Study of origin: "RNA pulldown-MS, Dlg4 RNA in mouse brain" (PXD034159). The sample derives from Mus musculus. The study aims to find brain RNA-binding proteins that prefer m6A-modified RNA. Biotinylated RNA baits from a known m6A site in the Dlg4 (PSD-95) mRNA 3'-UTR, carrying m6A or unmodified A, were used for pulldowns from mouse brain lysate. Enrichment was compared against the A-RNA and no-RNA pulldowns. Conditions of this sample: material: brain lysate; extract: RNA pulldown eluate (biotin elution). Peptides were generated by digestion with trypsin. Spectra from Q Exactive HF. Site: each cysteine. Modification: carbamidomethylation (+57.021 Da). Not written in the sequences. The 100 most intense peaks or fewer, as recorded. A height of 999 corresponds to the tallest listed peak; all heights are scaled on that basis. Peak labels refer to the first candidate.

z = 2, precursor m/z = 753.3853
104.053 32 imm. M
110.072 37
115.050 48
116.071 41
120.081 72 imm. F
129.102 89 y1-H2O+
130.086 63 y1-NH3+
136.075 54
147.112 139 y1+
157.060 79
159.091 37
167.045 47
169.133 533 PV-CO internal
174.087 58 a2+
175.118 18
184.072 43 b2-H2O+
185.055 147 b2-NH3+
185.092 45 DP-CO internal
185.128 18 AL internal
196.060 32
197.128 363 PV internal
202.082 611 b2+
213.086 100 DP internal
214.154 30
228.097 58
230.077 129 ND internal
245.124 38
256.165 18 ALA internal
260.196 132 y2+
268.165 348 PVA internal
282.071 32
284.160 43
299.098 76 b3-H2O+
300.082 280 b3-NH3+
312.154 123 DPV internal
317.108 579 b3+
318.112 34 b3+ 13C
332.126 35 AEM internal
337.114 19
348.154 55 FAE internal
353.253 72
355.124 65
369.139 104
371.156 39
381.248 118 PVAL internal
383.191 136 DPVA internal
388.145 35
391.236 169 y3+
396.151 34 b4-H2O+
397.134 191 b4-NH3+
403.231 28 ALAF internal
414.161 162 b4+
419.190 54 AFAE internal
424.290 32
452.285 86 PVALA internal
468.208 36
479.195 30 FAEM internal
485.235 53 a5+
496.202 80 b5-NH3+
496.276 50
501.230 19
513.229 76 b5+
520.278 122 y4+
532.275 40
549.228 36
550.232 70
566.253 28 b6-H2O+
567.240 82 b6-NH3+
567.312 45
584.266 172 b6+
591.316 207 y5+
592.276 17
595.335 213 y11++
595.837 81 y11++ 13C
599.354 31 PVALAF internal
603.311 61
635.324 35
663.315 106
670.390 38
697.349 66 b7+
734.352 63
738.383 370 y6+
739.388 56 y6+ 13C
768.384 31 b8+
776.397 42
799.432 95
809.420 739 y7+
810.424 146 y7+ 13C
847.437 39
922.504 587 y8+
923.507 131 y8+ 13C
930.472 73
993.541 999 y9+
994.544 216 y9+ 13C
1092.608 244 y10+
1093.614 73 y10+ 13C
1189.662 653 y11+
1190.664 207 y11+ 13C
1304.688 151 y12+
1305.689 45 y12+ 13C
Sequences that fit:
* SNDPVALAFAEMLK 99%
Monoisotopic mass: 1504.7596 Da
Matched intensity: 86%
Bond coverage: 12 of 13
Protein's organism: Mus musculus
Measured neutral mass: 1504.756 Da
Residues the ladder does not order: S1-N2